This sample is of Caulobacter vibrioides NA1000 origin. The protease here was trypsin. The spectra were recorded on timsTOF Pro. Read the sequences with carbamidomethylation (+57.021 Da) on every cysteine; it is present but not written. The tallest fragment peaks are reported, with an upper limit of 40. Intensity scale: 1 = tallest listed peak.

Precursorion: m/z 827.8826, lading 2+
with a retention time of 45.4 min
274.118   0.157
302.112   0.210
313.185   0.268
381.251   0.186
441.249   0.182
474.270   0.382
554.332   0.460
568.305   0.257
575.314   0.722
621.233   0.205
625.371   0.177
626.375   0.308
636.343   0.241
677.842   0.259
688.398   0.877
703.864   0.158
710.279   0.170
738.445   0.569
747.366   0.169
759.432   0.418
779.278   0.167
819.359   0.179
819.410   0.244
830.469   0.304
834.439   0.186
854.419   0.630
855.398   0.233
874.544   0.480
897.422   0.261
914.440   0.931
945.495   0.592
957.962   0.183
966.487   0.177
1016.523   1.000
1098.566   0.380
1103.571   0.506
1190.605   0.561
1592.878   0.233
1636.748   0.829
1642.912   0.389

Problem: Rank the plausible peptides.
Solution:
#1 WDYSSADAALTDALR (99%)

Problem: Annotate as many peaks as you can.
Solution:
ion	m/z
a2	274.118
b2	302.112
y4	474.270
y5	575.314
b5-H2O	621.233
y6	688.398
b6	710.279
y7	759.432
y8	830.469
y9	945.495
y10	1016.523
y11	1103.571
y12	1190.605